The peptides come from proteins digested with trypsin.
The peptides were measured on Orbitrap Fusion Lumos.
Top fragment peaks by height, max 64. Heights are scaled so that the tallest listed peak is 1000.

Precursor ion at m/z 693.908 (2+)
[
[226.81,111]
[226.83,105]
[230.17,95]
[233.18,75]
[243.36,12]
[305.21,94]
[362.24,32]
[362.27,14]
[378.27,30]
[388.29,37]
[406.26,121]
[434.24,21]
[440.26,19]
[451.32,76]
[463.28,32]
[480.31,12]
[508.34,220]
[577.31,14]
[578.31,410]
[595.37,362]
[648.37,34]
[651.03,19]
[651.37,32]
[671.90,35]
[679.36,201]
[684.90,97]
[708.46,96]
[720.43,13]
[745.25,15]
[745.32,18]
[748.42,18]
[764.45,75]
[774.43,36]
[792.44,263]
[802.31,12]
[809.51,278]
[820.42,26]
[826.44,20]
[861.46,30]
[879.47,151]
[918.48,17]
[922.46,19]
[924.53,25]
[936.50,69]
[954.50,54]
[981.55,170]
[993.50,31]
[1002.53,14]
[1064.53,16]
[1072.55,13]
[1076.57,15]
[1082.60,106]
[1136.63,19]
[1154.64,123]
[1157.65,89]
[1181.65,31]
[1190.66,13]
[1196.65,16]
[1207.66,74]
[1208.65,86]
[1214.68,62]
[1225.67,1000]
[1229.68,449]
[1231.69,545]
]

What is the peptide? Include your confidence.
[TMTpro]-TGDTISGK[TMTpro]
Conf.: 0.99
Other contenders: none close

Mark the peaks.
ion	m/z
y1	451.32
y2	508.34
y3	595.37
y4	708.46
y5	809.51
y6	924.53
y7	981.55
b1	406.26
b2	463.28
b3	578.31
b4	679.36
b5	792.44
b6	879.47
b7	936.50
b5-H2O	774.43
b6-H2O	861.46
b7-H2O	918.48
a1	378.27
a4	651.37
a5	764.45
precursor-H2O^2	684.90
whole tag	305.21

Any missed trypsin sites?
No missed cleavages.

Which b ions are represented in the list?
b1, b2, b3, b4, b5, b6 and b7.

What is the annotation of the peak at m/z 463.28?
What appears at m/z 463.28 is b2, namely the first 2 residues (TG), charge 1+.

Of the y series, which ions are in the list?
y1, y2, y3, y4, y5, y6 and y7.